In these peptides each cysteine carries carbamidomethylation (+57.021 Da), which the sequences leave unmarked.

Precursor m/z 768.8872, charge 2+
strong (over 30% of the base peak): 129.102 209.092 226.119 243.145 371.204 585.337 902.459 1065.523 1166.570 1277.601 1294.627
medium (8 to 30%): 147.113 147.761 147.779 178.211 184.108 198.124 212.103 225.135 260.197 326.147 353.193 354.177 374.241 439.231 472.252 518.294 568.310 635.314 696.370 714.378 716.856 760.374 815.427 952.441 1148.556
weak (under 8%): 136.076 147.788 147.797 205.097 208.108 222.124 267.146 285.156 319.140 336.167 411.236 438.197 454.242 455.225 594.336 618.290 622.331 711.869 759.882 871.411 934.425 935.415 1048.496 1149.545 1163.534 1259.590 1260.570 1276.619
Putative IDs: unassigned
Precursor neutral mass: 1535.760 Da

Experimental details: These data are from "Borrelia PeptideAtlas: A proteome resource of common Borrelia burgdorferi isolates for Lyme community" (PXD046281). Source species: Borreliella burgdorferi.